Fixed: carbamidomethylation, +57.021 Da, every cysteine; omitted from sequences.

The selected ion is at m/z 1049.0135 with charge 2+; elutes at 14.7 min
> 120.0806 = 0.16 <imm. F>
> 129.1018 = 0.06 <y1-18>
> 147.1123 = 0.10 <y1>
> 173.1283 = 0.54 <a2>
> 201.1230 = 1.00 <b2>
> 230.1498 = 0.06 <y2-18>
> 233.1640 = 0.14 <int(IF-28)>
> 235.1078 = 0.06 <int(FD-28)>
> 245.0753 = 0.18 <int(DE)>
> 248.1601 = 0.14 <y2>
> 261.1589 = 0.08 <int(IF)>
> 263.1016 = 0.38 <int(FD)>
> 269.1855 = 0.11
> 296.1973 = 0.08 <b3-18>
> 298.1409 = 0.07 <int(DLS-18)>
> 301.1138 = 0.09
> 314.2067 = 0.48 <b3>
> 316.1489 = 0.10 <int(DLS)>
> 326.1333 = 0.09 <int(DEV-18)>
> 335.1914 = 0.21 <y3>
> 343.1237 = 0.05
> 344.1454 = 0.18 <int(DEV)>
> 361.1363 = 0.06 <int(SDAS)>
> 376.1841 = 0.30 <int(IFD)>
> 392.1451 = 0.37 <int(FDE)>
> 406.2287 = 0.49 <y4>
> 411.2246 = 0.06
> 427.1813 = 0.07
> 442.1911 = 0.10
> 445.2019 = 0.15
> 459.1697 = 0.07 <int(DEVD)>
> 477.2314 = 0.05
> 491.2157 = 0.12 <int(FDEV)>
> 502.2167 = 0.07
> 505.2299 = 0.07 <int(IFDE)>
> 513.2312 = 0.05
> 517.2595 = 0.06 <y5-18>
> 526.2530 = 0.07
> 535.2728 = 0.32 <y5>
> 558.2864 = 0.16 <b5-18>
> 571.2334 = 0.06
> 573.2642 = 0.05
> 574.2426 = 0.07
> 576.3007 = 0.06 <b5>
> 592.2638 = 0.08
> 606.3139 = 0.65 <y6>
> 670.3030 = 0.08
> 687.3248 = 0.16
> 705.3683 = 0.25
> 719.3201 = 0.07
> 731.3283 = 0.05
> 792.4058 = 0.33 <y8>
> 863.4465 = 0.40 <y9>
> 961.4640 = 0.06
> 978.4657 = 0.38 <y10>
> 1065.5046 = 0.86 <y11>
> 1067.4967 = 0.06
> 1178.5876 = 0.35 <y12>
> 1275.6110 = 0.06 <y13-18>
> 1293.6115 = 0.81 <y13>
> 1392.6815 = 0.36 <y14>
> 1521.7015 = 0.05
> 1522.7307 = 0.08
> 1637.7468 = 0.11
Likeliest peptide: SLIFDEVDLSDASVAEASTK (high)
PTMs: none; Molecular formula: C90H145N21O36; Monoisotopic mass: 2096.0161 Da; Mass error: -1.7 ppm; Cleavages seen: 16 of 19; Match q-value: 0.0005; Neutral mass: 2096.012 Da

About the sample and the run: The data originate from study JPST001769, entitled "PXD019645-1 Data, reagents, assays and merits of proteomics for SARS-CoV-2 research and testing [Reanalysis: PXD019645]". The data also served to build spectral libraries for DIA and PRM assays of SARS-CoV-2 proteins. Proteins were cut into peptides with trypsin. The instrument in this experiment was Orbitrap Fusion Lumos.